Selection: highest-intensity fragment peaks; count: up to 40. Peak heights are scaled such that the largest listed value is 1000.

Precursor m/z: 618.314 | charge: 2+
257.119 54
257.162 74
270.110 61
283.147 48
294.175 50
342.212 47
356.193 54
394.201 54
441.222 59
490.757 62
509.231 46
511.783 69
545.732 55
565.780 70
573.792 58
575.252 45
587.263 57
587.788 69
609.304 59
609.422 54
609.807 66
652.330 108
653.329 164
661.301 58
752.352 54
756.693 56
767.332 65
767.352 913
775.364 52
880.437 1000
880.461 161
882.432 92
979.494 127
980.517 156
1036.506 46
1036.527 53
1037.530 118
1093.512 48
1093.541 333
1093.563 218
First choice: AAGGVLDGETAFK (99%)
Theoretical neutral mass: 1234.6194 Da
Bond coverage: 6 of 12
From protein: Alanine--tRNA ligase (alaS, Q9A5C1)
Protein positions: 378-390
Protein's organism: Caulobacter vibrioides
Observed mass: 1234.613 Da
What each peak is:
257.119 54 <?>
257.162 74 <?>
270.110 61 <?>
283.147 48 <?>
294.175 50 <?>
342.212 47 <?>
356.193 54 <b5>
394.201 54 <?>
441.222 59 <?>
490.757 62 <?>
509.231 46 <?>
511.783 69 <?>
545.732 55 <?>
565.780 70 <?>
573.792 58 <y12-H2O++>
575.252 45 <?>
587.263 57 <?>
587.788 69 <?>
609.304 59 <prec-H2O++>
609.422 54 <?>
609.807 66 <prec-NH3++>
652.330 108 <y6>
653.329 164 <?>
661.301 58 <?>
752.352 54 <b9-H2O>
756.693 56 <?>
767.332 65 <?>
767.352 913 <y7>
775.364 52 <?>
880.437 1000 <y8>
880.461 161 <?>
882.432 92 <?>
979.494 127 <y9>
980.517 156 <?>
1036.506 46 <?>
1036.527 53 <y10>
1037.530 118 <?>
1093.512 48 <?>
1093.541 333 <?>
1093.563 218 <y11>

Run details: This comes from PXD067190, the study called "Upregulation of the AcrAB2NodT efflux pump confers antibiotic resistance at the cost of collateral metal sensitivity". The sample was taken from Caulobacter vibrioides. Recorded for this sample: material: whole cells (total protein fraction). Cleaved with trypsin. Which instrument? timsTOF Pro.